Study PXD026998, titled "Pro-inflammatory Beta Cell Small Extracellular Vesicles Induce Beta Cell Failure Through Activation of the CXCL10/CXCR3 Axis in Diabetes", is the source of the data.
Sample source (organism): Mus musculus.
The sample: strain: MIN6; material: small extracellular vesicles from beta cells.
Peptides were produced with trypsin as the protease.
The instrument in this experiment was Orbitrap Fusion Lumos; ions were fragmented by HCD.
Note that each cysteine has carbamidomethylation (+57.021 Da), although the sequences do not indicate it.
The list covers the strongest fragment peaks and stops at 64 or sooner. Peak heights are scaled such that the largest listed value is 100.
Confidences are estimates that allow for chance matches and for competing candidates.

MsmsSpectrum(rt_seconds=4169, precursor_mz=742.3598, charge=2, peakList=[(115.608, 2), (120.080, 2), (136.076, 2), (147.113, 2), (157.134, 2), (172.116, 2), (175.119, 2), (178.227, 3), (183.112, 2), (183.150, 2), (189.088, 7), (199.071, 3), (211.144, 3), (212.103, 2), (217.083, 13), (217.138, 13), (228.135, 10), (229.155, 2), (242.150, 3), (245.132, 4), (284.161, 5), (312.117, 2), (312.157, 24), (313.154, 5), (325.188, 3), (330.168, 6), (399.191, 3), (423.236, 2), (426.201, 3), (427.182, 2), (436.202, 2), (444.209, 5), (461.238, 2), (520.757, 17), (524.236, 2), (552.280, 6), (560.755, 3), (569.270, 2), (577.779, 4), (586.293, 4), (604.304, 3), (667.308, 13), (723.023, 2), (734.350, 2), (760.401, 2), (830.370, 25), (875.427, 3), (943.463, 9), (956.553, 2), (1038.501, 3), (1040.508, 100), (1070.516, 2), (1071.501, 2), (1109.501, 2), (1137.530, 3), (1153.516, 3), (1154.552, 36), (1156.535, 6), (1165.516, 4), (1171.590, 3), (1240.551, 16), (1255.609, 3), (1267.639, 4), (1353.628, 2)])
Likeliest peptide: DTINPLYDETFR
Confidence: confident
PTMs: none; Intensity explained: 72%; From protein: Synaptotagmin-like protein 4 (Sytl4, Q9R0Q1); Protein positions: 420-431
Identified fragments:
imm F 120.080
imm Y 136.076
y1 175.119
PL-CO internal 183.150
a2 189.088
b2-H2O 199.071
PL internal 211.144
NP internal 212.103
b2 217.083
IN internal 228.135
b3-H2O 312.157
INP internal 325.188
b3 330.168
y3 423.236
b4-H2O 426.201
b4-NH3 427.182
b4 444.209
y8^2 520.757
b5-NH3 524.236
y4 552.280
y9-NH3^2 569.270
y9^2 577.779
y5 667.308
y6 830.370
y7 943.463
y8 1040.508
y9-NH3 1137.530
y9 1154.552
y10 1267.639